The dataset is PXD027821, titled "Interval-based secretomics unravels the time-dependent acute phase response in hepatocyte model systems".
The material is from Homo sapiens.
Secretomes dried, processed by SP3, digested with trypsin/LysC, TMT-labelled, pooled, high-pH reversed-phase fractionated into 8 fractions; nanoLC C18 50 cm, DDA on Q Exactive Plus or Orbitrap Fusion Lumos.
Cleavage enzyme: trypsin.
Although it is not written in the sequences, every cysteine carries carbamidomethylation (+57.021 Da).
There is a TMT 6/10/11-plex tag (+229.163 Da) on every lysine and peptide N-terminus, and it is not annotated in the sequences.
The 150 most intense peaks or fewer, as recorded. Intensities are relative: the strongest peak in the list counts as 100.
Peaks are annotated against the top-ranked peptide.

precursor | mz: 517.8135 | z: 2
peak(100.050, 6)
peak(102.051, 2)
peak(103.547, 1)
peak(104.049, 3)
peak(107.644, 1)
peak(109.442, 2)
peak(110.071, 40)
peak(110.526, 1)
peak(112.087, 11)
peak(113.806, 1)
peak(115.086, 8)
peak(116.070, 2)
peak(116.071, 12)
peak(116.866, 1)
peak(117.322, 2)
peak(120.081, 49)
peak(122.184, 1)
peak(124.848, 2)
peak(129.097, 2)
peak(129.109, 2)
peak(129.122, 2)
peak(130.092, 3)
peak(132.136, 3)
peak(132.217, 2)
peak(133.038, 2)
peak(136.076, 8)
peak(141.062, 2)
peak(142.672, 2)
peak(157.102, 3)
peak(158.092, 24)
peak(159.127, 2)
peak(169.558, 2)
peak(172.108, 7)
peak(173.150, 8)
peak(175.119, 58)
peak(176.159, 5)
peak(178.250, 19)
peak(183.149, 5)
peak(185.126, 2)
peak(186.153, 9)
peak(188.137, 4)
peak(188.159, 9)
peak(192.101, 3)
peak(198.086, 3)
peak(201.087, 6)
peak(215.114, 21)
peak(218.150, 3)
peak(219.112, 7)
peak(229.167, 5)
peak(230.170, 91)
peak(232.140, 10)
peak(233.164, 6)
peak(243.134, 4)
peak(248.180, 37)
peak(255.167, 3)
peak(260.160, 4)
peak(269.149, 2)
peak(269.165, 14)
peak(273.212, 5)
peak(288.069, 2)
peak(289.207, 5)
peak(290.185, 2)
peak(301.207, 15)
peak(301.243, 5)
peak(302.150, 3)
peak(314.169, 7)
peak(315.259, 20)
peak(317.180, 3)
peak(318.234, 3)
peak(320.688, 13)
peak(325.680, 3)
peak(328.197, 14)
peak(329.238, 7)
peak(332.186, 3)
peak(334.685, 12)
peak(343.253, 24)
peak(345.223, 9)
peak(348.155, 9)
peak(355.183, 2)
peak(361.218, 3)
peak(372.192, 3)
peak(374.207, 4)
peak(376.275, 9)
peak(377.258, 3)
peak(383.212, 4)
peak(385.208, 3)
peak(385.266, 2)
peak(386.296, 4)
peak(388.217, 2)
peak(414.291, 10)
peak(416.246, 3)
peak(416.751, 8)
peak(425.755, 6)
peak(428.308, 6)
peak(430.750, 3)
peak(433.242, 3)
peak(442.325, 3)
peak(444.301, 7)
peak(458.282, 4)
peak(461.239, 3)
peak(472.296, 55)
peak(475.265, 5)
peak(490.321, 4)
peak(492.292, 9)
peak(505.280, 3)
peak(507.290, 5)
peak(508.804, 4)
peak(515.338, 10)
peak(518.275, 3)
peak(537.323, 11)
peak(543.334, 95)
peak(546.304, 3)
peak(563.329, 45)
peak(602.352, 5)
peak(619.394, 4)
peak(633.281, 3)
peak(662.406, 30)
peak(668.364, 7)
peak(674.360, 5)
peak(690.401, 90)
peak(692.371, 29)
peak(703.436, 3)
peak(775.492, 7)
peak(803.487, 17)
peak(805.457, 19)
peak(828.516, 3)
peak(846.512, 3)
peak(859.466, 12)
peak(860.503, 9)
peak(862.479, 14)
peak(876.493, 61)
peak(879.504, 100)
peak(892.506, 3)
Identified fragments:
112.09  Imm-R-NH3
120.08  Imm-F
158.09  y1-NH3
175.12  y1
201.09  EA internal
215.11  y2-NH3
219.11  AF internal
230.17  whole tag
232.14  y2
315.26  a1
328.20  y3-NH3
343.25  b1
345.22  y3
348.16  EAF internal
444.30  a2
461.24  EAFL internal
472.30  b2
475.27  y4-NH3
492.29  y4
508.80  prec-H2O²⁺
515.34  a3
543.33  b3
546.30  y5-NH3
563.33  y5
662.41  a4
674.36  y6-H2O
690.40  b4
692.37  y6
775.49  a5
803.49  b5
860.50  b6
Likeliest peptide: LEAFLGR, probability 99%
Elemental formula: C45[13C]4H80N11[15N]O12
Explained intensity: 52%
Bonds covered: 6 of 6
Organism: Homo sapiens